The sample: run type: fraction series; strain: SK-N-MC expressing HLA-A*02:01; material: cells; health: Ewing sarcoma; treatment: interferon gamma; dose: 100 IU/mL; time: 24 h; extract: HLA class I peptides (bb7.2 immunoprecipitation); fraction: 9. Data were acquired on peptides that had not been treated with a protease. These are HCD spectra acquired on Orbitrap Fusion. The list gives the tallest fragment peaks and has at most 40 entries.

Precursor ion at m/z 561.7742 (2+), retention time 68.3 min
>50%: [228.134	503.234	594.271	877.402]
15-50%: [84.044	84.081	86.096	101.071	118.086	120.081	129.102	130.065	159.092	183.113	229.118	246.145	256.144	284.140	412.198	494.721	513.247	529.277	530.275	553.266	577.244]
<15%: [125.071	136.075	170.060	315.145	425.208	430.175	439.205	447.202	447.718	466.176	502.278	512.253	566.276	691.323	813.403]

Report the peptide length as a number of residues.
The peptide has 9 residues.

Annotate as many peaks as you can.
118.086 = y1 +V | 246.145 = y2 +Q | 529.277 = y4 +PW | 447.202 = b4 | 594.271 = b5 +F | 691.323 = b6 +P | 877.402 = b7 +W | 439.205 = b7++ | 503.234 = b8++ +Q | 228.134 = y2-H2O | 229.118 = y2-NH3 | 512.253 = y4-NH3 | 315.145 = b3-H2O | 430.175 = b4-NH3 | 530.275 = b5-CH4SO | 577.244 = b5-NH3 | 813.403 = b7-CH4SO | 494.721 = b8-NH3++ | 566.276 = a5 | 553.266 = parent-NH3++ | 256.144 = int(PW-CO) | 284.140 = int(PW) | 412.198 = int(PWQ) | 466.176 = int(M(+15.99)GNF) | 84.044 = imm. Q-NH3 | 84.081 = imm. K-NH3 | 101.071 = imm. Q | 120.081 = imm. F | 159.092 = imm. W

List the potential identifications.
KM(+15.99)GNFPWQV
Probability correct: 99%

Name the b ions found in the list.
b4, b5, b6, b7 and b8.

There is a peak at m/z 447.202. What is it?
The peak at m/z 447.202 is the ion b4, which here means the first 4 residues (KMGN), charge 1+.

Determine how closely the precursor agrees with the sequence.
The computed m/z is 561.7737; the error is therefore +0.9 ppm.